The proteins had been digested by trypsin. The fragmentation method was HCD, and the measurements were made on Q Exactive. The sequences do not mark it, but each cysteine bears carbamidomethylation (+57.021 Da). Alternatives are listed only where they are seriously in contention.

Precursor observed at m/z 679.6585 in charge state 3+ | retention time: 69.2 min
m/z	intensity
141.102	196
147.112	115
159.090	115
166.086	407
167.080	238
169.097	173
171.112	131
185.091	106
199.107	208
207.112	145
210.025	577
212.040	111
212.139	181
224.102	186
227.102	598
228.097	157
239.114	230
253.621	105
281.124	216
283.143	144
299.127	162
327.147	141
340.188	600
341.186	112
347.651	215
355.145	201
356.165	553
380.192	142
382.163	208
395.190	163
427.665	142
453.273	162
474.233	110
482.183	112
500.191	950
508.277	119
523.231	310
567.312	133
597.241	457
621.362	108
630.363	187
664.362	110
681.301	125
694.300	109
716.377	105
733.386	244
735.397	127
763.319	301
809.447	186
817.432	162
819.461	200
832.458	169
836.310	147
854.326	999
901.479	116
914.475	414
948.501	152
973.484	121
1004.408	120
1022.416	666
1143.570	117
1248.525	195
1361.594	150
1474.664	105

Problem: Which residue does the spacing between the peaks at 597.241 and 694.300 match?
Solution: The residue mass of proline (P) is 97.053, which matches the gap of 97.059.

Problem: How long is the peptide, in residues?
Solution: Number of residues: 19.

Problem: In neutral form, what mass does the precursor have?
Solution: 2035.954 Da [(m/z − 1.00728) × 3].

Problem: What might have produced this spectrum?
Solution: THTCPPCPAPELLGGPSVF
Probability: 99%

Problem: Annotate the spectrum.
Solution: 166.09 [y_1]; 239.11 [b_2]; 500.19 [b_4]; 597.24 [b_5]; 299.13 [b_5++]; 694.30 [b_6]; 347.65 [b_6++]; 854.33 [b_7]; 427.67 [b_7++]; 1022.42 [b_9]; 1361.59 [b_12]; 681.30 [b_12++]; 1474.66 [b_13]; 482.18 [b_4-H2O]; 836.31 [b_7-H2O]; 1004.41 [b_9-H2O]; 340.19 [internal PEL]; 355.15 [internal CPP]; 395.19 [internal PAPE]; 508.28 [internal PAPEL]; 523.23 [internal PPCPA]; 567.31 [internal PELLGG]; 621.36 [internal PAPELL]